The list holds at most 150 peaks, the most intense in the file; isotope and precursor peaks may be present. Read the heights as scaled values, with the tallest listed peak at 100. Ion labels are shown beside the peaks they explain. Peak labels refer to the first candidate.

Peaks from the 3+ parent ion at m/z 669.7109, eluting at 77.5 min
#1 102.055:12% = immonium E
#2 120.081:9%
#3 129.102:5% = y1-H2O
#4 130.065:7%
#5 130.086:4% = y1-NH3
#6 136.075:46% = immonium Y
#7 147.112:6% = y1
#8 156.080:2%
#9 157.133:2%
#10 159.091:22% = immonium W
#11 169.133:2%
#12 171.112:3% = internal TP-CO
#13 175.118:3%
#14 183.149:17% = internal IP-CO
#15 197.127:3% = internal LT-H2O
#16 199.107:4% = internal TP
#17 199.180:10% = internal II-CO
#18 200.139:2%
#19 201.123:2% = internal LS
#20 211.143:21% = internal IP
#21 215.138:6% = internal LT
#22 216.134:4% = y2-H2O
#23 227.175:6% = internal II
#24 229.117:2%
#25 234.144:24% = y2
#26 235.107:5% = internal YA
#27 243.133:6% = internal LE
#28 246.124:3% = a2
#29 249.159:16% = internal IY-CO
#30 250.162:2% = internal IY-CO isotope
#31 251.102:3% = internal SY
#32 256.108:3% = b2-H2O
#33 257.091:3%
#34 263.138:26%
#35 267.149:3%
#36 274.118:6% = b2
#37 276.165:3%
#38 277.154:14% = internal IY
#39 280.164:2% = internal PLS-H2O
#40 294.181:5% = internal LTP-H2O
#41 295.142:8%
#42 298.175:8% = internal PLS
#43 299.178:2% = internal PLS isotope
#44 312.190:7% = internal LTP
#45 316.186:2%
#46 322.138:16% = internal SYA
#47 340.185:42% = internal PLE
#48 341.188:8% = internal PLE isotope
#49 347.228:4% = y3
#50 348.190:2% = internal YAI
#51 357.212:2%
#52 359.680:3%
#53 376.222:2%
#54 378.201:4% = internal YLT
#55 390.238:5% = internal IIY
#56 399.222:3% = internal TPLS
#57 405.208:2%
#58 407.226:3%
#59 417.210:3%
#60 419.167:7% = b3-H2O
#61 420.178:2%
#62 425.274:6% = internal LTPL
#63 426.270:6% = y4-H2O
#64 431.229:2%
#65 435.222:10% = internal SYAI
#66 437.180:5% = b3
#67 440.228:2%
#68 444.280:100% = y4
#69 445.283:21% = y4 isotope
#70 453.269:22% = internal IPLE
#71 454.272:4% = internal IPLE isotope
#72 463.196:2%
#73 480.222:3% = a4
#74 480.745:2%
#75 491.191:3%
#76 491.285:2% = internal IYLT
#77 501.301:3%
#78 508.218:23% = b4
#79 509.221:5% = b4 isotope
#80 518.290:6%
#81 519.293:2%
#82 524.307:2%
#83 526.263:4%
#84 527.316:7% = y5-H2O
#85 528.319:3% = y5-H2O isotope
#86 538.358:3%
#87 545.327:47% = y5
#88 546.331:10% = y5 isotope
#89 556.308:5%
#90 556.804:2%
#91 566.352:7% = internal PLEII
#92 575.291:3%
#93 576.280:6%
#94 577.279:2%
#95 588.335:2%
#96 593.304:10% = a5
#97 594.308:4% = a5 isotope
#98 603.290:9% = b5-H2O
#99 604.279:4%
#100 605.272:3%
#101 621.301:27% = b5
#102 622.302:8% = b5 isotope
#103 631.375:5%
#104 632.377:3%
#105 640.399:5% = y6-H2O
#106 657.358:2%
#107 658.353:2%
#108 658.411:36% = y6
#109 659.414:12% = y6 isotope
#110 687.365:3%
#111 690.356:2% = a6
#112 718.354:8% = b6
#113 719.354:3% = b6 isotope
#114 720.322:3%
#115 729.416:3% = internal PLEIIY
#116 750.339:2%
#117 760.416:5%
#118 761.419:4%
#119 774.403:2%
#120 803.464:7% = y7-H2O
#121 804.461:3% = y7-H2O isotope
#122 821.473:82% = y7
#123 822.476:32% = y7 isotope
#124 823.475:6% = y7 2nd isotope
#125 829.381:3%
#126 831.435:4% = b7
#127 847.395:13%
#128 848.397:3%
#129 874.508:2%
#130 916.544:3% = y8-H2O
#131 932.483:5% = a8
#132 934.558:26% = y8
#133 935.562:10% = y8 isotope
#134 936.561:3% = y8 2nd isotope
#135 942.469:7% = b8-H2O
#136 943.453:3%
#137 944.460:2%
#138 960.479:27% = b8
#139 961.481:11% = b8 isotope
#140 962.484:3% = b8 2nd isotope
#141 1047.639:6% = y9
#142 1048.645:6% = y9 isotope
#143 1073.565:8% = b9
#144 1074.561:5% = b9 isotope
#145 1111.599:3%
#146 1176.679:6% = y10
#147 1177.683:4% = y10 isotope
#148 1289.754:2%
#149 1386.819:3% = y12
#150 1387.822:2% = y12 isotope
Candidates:
  WSYAIPLEIIYLTPLSK (prob. 0.99)
Mods: none
Formula: C99H151N19O25
Calculated mass: 2006.1129 Da
Precursor error: -1.0 ppm
Intensity explained: 83%
Bond coverage: 15 of 16
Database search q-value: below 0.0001
Observed mass: 2006.111 Da
Order not shown by the fragments: W1-S2

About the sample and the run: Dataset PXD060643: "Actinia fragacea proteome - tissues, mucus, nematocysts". organism=Actinia fragacea. Experimental condition: material: nematocysts; extract: SDT buffer protein extract, trypsin digest. The proteins underwent trypsin digestion. MS used: Q Exactive HF.